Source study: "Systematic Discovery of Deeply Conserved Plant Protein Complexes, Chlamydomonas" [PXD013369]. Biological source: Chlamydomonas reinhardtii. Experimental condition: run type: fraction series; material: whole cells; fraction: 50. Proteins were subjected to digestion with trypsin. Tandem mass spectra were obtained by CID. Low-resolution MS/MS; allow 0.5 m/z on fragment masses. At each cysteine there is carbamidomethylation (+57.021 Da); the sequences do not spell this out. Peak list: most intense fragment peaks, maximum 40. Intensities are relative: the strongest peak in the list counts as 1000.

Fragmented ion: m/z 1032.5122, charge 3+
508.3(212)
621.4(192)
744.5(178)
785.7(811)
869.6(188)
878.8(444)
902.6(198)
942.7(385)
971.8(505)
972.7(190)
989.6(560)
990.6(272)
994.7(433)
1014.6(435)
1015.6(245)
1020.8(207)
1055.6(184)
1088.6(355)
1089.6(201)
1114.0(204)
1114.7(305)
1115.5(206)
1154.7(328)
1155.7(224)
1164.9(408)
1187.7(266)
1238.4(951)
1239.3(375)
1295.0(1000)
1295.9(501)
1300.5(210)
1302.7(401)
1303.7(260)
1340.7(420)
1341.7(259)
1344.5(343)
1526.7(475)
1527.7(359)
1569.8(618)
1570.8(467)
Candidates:
* DGVHVIFTGEVGEWPGIDVVSSAHDAFVR | 0.99
Mods: none
Chemical formula: C140H207N37O43
Calculated monoisotopic mass: 3094.5148 Da
Bonds covered: 15 of 28
Protein match: Uncharacterized protein (CHLRE_16g680700v5, A8J3W1)
Annotated peaks: 1295.0 -> y24(2+), 1238.4 -> y23(2+), 785.7 -> y15(2+), 1569.8 -> y15, 989.6 -> y9, 971.8 -> y18(2+), 1526.7 -> b14, 1570.8 -> y15 iso1, 878.8 -> y16(2+), 1340.7 -> b13, 1164.9 -> y22(2+), 1302.7 -> y12, 1527.7 -> b14 iso1, 1088.6 -> y10, 1344.5 -> y25(2+), 1154.7 -> b11, 990.6 -> y9 iso1, 1187.7 -> y11, 1303.7 -> y12 iso1, 1341.7 -> b13 iso1, 1155.7 -> b11 iso1, 508.3 -> b5, 1114.0 -> y21(2+), 1089.6 -> y10 iso1, 902.6 -> y8, 621.4 -> b6, 869.6 -> b8, 1055.6 -> b10, 744.5 -> y6